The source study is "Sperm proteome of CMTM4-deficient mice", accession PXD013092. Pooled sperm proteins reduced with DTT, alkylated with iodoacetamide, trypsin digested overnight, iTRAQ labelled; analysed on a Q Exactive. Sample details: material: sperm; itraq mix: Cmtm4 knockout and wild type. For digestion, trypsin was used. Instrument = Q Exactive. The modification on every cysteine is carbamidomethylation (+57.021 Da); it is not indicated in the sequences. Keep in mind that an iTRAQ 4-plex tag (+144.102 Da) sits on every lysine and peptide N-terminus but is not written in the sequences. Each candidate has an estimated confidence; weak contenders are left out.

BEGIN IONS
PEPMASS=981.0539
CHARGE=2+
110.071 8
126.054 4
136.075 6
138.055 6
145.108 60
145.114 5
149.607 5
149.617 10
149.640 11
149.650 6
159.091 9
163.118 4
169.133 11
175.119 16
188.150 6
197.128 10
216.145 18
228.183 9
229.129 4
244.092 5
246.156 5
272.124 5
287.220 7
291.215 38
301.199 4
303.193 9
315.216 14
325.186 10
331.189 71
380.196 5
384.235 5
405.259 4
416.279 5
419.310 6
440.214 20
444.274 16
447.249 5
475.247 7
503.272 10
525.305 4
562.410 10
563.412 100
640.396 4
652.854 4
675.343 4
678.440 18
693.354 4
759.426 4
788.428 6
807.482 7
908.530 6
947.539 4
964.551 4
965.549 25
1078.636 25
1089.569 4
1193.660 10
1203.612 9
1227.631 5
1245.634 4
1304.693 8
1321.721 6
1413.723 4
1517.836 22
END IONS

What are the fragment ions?
145.108 [tag ion], 159.091 [immonium W], 169.133 [internal PV-CO], 197.128 [internal PV], 244.092 [internal QD], 291.215 [y1], 303.193 [a1], 325.186 [internal PVQ], 331.189 [b1], 416.279 [a2], 440.214 [internal PVQD], 444.274 [b2], 563.412 [y2], 640.396 [b4], 652.854 [y9-NH3^2+], 678.440 [y3], 759.426 [y11^2+], 807.482 [y4], 908.530 [y5], 947.539 [y6-H2O], 965.549 [y6], 1078.636 [y7], 1193.660 [y8], 1304.693 [y9-NH3], 1321.721 [y9], 1517.836 [y11]

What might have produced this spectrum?
WLPVQDLGTEDKK - 0.99

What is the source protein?
Signal peptidase complex subunit 1 (Spcs1, Q9D958), residues 136 to 148.

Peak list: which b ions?
b1, b2 and b4.

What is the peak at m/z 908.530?
m/z 908.530 is labelled y5, which refers to the last 5 residues (TEDKK), charge 1+.